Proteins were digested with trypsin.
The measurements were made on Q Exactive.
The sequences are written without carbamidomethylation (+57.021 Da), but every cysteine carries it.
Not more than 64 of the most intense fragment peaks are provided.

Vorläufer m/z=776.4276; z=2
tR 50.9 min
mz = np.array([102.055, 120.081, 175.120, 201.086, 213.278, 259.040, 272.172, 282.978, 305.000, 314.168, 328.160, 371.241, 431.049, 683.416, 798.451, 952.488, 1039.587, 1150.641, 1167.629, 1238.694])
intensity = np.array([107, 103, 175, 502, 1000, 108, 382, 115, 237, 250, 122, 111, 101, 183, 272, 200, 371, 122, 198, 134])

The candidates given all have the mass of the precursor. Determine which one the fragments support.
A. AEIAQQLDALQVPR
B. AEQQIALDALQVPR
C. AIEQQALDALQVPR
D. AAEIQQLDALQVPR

A, i.e. AEIAQQLDALQVPR. Number of matched b and y ions: 10 for A, 6 for B, 7 for C and 7 for D.

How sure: confident
Peak labels: 102.055 is Imm-E; 175.120 is y(1); 201.086 is b(2); 272.172 is y(2); 314.168 is b(3); 328.160 is int AQQ; 371.241 is y(3); 683.416 is y(6); 798.451 is y(7); 1039.587 is y(9); 1150.641 is y(10)-NH3; 1167.629 is y(10); 1238.694 is y(11)